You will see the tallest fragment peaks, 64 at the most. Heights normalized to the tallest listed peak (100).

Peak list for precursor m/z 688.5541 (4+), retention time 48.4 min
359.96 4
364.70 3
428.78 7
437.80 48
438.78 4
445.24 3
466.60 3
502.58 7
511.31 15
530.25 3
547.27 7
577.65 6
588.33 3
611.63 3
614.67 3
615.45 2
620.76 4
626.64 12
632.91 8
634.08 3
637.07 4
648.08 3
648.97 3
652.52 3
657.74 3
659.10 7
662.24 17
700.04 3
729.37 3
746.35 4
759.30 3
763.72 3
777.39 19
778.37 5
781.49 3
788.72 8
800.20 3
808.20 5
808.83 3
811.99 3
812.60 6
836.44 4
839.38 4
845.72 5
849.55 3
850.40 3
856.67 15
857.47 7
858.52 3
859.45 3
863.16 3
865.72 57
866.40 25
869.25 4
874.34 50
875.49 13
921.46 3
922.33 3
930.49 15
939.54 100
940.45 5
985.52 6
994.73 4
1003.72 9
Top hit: MGQAGSTISN[Deamidated]SHAQPFDFPDDSQNAK, tentative, 45% / MGQAGSTISNSHAQ[Deamidated]PFDFPDDSQNAK, tentative, 40% / anything else, doubtful, 15%
The doubt is over which residue is modified.
Protein match: Gap junction alpha-1 protein (Gja1, P23242) | Protein's organism: Mus musculus | Measured neutral mass: 2750.187 Da
Ions assigned for the leading candidate:
359.96 4 n/a
364.70 3 n/a
428.78 7 n/a
437.80 48 y8 2+
438.78 4 n/a
445.24 3 b5
466.60 3 n/a
502.58 7 n/a
511.31 15 y9 2+
530.25 3 y5-NH3
547.27 7 y5
577.65 6 n/a
588.33 3 n/a
611.63 3 n/a
614.67 3 n/a
615.45 2 n/a
620.76 4 n/a
626.64 12 n/a
632.91 8 n/a
634.08 3 n/a
637.07 4 n/a
648.08 3 n/a
648.97 3 n/a
652.52 3 n/a
657.74 3 n/a
659.10 7 n/a
662.24 17 y6
700.04 3 n/a
729.37 3 n/a
746.35 4 b8
759.30 3 y7-H2O
763.72 3 n/a
777.39 19 y7
778.37 5 y7 M+1
781.49 3 n/a
788.72 8 n/a
800.20 3 n/a
808.20 5 n/a
808.83 3 n/a
811.99 3 n/a
812.60 6 n/a
836.44 4 n/a
839.38 4 n/a
845.72 5 n/a
849.55 3 n/a
850.40 3 n/a
856.67 15 n/a
857.47 7 n/a
858.52 3 n/a
859.45 3 n/a
863.16 3 n/a
865.72 57 b17 2+
866.40 25 n/a
869.25 4 n/a
874.34 50 y8
875.49 13 y8 M+1
921.46 3 n/a
922.33 3 n/a
930.49 15 b18-H2O 2+ or b10-H2O
939.54 100 b18 2+
940.45 5 n/a
985.52 6 n/a
994.73 4 n/a
1003.72 9 y18 2+

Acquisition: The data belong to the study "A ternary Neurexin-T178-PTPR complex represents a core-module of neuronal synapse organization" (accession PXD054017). Species listed for the study: Mus musculus and Rattus norvegicus. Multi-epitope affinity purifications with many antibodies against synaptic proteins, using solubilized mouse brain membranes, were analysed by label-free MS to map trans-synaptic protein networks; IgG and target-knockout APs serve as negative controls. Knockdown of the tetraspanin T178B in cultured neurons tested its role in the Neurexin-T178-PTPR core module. Sample conditions: material: brain membrane fraction; treatment: affinity purification with anti-NXPH3; method: Orbitrap Elite, CID top10. Proteolysis was carried out with trypsin. Method used for fragmentation: CID. MS2 resolution: low (0.5 m/z tolerance).